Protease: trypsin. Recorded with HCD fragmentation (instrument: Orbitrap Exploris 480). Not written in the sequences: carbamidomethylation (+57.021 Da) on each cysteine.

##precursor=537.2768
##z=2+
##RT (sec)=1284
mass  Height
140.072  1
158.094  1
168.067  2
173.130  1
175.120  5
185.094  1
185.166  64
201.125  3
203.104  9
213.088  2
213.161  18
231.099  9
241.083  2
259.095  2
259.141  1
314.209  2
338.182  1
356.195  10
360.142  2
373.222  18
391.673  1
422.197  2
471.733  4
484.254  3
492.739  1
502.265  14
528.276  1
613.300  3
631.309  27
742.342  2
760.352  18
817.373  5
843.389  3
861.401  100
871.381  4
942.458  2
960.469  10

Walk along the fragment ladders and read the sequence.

The precursor m/z of 537.2768 at charge 2+ translates to a neutral mass of 1072.539 Da.

Beginning at water plus a proton (19.018), read the y ions from the C-terminus:
y1 175.120: +156.102 = R
y3 373.222: +198.102 = a mass that would fit P + T
y4 502.265: +129.043 = E
y5 631.309: +129.044 = E
y6 760.352: +129.043 = E
y7 861.401: +101.049 = T
y8 960.469: +99.068 = V
Gap between the last y ion and the whole peptide (MH+): 113.08 = L/I

From a start of one proton (1.007), the b ions read from the N-terminal end:
b2 213.161: +212.154 = a mass that would fit L/I + V
b3 314.209: +101.048 = T

Putting the steps together: LVTEEE[gap 198.102]R. This is not a full sequence. L is written for L/I.

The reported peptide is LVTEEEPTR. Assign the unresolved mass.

The gap of 198.102 is PT, calculated 198.100.
Whole peptide: calculated 1072.540 Da, measured 1072.539.

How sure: 99%
Peak identities: y1-NH3 at 158.09, internal VT-CO at 173.13, y1 at 175.12, a2 at 185.17, internal VT at 201.13, internal TE-CO at 203.10, internal TE-H2O at 213.09, b2 at 213.16, internal TE at 231.10, internal EE-H2O at 241.08, internal EE at 259.10, y2-NH3 at 259.14, b3 at 314.21, y3-NH3 at 356.20, internal TEE at 360.14, y3 at 373.22, y7-H2O^2+ at 422.20, y8-H2O^2+ at 471.73, y4-H2O at 484.25, y4 at 502.27, prec-H2O^2+ at 528.28, y5-H2O at 613.30, y5 at 631.31, y6-H2O at 742.34, y6 at 760.35, y7-H2O at 843.39, y7 at 861.40, y8-H2O at 942.46, y8 at 960.47